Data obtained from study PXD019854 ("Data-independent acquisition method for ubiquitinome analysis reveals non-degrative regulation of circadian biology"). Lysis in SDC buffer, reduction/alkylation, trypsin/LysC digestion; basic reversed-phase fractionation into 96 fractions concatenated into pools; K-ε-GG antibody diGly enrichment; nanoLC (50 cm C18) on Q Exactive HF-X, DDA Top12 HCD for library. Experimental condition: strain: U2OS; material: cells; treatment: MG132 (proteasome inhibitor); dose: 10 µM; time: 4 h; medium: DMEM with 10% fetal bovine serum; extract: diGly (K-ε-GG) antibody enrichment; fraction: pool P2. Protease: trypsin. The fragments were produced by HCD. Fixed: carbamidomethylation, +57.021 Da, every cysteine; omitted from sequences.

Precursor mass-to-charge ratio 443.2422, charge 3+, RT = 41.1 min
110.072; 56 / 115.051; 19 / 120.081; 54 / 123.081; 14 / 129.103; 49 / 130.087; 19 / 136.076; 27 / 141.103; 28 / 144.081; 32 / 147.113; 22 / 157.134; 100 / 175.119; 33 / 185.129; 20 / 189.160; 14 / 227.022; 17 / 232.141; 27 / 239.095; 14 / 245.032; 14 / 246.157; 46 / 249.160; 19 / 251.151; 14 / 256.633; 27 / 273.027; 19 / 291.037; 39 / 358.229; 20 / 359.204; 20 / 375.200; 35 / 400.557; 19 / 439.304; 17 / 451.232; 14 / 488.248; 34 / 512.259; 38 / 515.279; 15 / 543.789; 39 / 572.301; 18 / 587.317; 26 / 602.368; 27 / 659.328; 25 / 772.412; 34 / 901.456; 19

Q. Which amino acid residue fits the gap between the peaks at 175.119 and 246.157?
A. The gap is 71.038, which matches alanine (A), residue mass 71.037.

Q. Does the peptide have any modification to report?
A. Affirmative: a diglycine remnant of ubiquitin on K3.

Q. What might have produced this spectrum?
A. ALK(+114.04)ELFHEAR (99%)

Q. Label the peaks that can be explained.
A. imm H (110.072); imm F (120.081); a2 (157.134); y1 (175.119); b2 (185.129); y2 (246.157); y4++ (256.633); y3 (375.200); y7++ (451.232); y4 (512.259); y8++ (572.301); y5 (659.328); y6 (772.412); y7 (901.456)

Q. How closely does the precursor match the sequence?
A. The theoretical value, m/z 443.2421, yields a relative error of +0.3 ppm.

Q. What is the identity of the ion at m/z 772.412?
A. m/z: 772.412 | Ion: y6 | Description: the last 6 residues (LFHEAR), charge 1+